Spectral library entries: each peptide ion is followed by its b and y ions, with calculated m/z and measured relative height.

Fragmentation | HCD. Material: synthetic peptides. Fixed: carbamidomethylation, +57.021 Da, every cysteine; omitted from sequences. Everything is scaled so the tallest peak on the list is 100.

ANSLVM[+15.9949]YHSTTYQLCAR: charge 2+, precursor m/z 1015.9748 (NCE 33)
175.119,15 <y1>;
186.087,18 <b2>;
246.156,9 <y2>;
273.119,50 <b3>;
386.203,25 <b4>;
406.187,18 <y3>;
485.272,10 <b5>;
519.271,14 <y4>;
618.793,13 <y10²⁺>;
632.307,10 <b6>;
647.329,12 <y5>;
700.325,5 <y11²⁺>;
773.842,15 <y12²⁺>;
810.393,17 <y6>;
823.377,11 <y13²⁺>;
911.440,19 <y7>;
923.435,8 <y15²⁺>;
932.429,10 <b8>;
1012.488,43 <y8>;
1099.520,100 <y9>;
1236.579,81 <y10>;
1399.642,42 <y11>;
1546.678,10 <y12>

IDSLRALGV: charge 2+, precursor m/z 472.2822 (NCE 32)
118.086,7 <y1>;
175.108,13 <y2>;
229.118,20 <b2>;
316.150,2 <b3>;
515.330,9 <y5>;
585.336,4 <b5>;
628.414,7 <y6>;
656.373,11 <b6>;
715.446,88 <y7>;
769.457,12 <b7>;
826.478,10 <b8>;
830.473,100 <y8>

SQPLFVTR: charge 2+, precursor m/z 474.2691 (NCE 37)
175.119,15 <y1>;
216.098,23 <b2>;
276.167,5 <y2>;
313.151,1 <b3>;
366.724,3 <y6²⁺>;
375.235,10 <y3>;
522.303,45 <y4>;
635.388,26 <y5>;
732.440,100 <y6>

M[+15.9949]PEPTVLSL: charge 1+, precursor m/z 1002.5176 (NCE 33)
132.102,2 <y1>;
219.134,8 <y2>;
245.095,77 <b2>;
332.218,5 <y3>;
374.138,100 <b3>;
431.286,2 <y4>;
471.191,3 <b4>;
572.238,30 <b5>;
629.387,88 <y6>;
671.307,41 <b6>;
758.429,3 <y7>;
784.391,24 <b7>;
855.482,5 <y8>;
871.423,6 <b8>

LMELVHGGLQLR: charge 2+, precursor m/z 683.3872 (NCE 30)
175.119,7 <y1>;
245.132,19 <b2>;
288.203,2 <y2>;
374.174,44 <b3>;
390.727,34 <y7²⁺>;
416.262,2 <y3>;
440.262,9 <y8²⁺>;
487.258,19 <b4>;
496.804,12 <y9²⁺>;
529.346,1 <y4>;
561.325,20 <y10²⁺>;
586.367,9 <y5>;
626.845,15 <y11²⁺>;
643.389,62 <y6>;
723.386,10 <b6>;
780.448,100 <y7>;
879.516,37 <y8>;
950.513,2 <b9>;
992.600,13 <y9>;
1078.571,2 <b10>;
1121.643,16 <y10>;
1191.655,1 <b11>;
1252.683,1 <y11>

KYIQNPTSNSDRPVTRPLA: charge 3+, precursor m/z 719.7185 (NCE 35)
203.139,2 <y2>;
292.166,17 <b2>;
300.192,12 <y3>;
405.250,14 <b3>;
455.285,42 <y8²⁺>;
456.293,5 <y4>;
512.799,2 <y9²⁺>;
533.308,4 <b4>;
556.315,3 <y10²⁺>;
557.341,4 <y5>;
613.336,4 <y11²⁺>;
647.351,3 <b5>;
656.409,2 <y6>;
656.852,6 <y12²⁺>;
702.847,2 <b12²⁺>;
707.376,6 <y13²⁺>;
753.462,26 <y7>;
755.902,100 <y14²⁺>;
812.924,59 <y15²⁺>;
876.953,59 <y16²⁺>;
909.563,8 <y8>;
933.495,62 <y17²⁺>;
1015.027,34 <y18²⁺>

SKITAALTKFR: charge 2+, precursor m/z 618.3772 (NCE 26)
175.119,10 <y1>;
216.134,71 <b2>;
322.187,7 <y2>;
329.218,46 <b3>;
368.229,1 <y6²⁺>;
403.748,2 <y7²⁺>;
430.266,15 <b4>;
450.282,6 <y3>;
454.272,8 <y8²⁺>;
501.303,17 <b5>;
510.814,50 <y9²⁺>;
551.330,18 <y4>;
572.340,10 <b6>;
574.861,10 <y10²⁺>;
664.414,21 <y5>;
685.424,7 <b7>;
735.451,36 <y6>;
786.472,3 <b8>;
806.488,35 <y7>;
907.536,100 <y8>;
914.567,3 <b9>;
1020.620,62 <y9>;
1061.635,2 <b10>

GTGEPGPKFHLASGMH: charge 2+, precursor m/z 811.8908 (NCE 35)
156.077,100 <y1>;
159.076,10 <b2>;
216.098,4 <b3>;
287.117,11 <y2>;
344.139,5 <y3>;
345.140,6 <b4>;
431.171,10 <y4>;
502.208,9 <y5>;
562.787,4 <y10²⁺>;
591.298,4 <y11²⁺>;
615.292,20 <y6>;
639.824,16 <y12²⁺>;
640.325,11 <b13²⁺>;
752.351,10 <y7>;
899.419,9 <y8>;
1008.490,8 <b10>;
1124.567,11 <y10>;
1278.641,8 <y12>;
1279.643,7 <b13>;
1336.664,4 <b14>

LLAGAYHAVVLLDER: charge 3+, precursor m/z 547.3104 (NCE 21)
175.119,1 <y1>;
227.175,21 <b2>;
266.640,1 <y4²⁺>;
298.213,2 <b3>;
304.162,4 <y2>;
323.182,1 <y5²⁺>;
355.234,1 <b4>;
363.700,1 <b7²⁺>;
372.716,1 <y6²⁺>;
399.219,1 <b8²⁺>;
419.188,1 <y3>;
426.271,1 <b5>;
448.753,1 <b9²⁺>;
457.769,1 <y8²⁺>;
498.287,1 <b10²⁺>;
526.298,1 <y9²⁺>;
532.273,2 <y4>;
554.829,1 <b11²⁺>;
589.334,1 <b6>;
607.830,1 <y10²⁺>;
611.371,1 <b12²⁺>;
643.349,1 <y11²⁺>;
645.357,2 <y5>;
668.885,1 <b13²⁺>;
671.859,12 <y12²⁺>;
707.378,100 <y13²⁺>;
726.393,1 <b7>;
744.425,2 <y6>;
763.920,11 <y14²⁺>;
797.430,1 <b8>;
843.493,1 <y7>;
896.499,1 <b9>;
914.531,1 <y8>;
995.567,1 <b10>;
1051.589,1 <y9>;
1108.651,1 <b11>

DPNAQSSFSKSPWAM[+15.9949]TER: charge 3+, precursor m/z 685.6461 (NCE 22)
175.119,4 <y1>;
213.087,15 <b2>;
312.145,2 <y5²⁺>;
327.130,22 <b3>;
398.167,55 <b4>;
405.209,3 <y3>;
453.711,52 <y7²⁺>;
497.227,17 <y8²⁺>;
526.226,28 <b5>;
531.746,5 <b10²⁺>;
552.245,9 <y4>;
561.274,12 <y9²⁺>;
575.262,26 <b11²⁺>;
604.790,16 <y10²⁺>;
613.258,11 <b6>;
623.282,21 <y5>;
623.789,6 <b12²⁺>;
678.324,21 <y11²⁺>;
700.290,3 <b7>;
716.828,6 <b13²⁺>;
721.840,37 <y12²⁺>;
752.347,5 <b14²⁺>;
765.356,100 <y13²⁺>;
809.361,12 <y6>;
825.865,1 <b15²⁺>;
829.386,96 <y14²⁺>;
847.358,5 <b8>;
864.904,56 <y15²⁺>;
906.414,41 <y7>;
921.926,34 <y16²⁺>;
934.390,7 <b9>;
993.446,16 <y8>;
1062.485,5 <b10>;
1121.541,1 <y9>;
1149.517,10 <b11>

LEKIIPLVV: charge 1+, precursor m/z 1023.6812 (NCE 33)
217.155,6 <y2>;
243.134,8 <b2>;
330.239,1 <y3>;
371.229,29 <b3>;
427.292,22 <y4>;
484.313,100 <b4>;
540.376,7 <y5>;
597.397,42 <b5>;
694.450,5 <b6>;
781.555,1 <y7>;
807.534,3 <b7>;
906.602,4 <b8>

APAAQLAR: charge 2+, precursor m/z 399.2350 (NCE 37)
169.097,38 <b2>;
175.119,29 <y1>;
240.134,13 <b3>;
246.156,7 <y2>;
359.240,10 <y3>;
363.716,13 <y7²⁺>;
487.299,17 <y4>;
558.336,61 <y5>;
629.373,100 <y6>;
726.426,13 <y7>